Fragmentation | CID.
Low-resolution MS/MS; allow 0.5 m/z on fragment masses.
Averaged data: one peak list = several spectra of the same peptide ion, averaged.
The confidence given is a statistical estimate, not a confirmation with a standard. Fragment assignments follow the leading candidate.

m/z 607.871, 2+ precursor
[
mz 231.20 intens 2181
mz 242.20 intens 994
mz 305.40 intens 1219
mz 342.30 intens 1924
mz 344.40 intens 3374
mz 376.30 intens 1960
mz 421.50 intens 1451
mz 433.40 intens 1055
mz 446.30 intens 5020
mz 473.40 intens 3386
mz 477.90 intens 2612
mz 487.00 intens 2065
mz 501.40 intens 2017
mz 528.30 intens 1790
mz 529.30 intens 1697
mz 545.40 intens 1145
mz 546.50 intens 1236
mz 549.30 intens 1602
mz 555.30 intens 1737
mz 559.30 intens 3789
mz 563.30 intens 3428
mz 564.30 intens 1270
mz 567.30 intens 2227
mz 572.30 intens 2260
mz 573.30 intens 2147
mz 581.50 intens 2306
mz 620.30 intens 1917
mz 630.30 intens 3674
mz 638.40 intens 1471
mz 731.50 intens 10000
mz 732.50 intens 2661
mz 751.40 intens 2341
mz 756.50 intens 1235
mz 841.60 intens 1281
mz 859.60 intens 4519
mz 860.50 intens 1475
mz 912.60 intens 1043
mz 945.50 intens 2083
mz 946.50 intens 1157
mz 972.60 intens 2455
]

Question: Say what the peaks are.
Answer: 446.30 y_4; 559.30 y_5; 630.30 y_6; 731.50 y_7; 859.60 y_8; 972.60 y_9; 487.00 y_9²⁺; 242.20 y_2-H2O; 342.30 y_3-NH3; 841.60 y_8-H2O; 567.30 b_5-H2O; 638.40 b_6-H2O; 751.40 b_7-H2O; 732.50 y_7 13C; 860.50 y_8 13C

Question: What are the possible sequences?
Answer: ELLQTAISVLK (99%)

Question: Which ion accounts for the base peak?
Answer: The peak at m/z 731.50 is y_7: the last 7 residues (TAISVLK), charge 1+.

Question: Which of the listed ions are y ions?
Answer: y4, y5, y6, y7, y8 and y9.

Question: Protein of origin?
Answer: Uncharacterized protein YnaE (ynaE, P76073), residues 58 to 68 (other genes whose proteins hold it: 1).

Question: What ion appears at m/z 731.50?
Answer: Assignment for m/z 731.50: y_7, i.e. the last 7 residues (TAISVLK), charge 1+.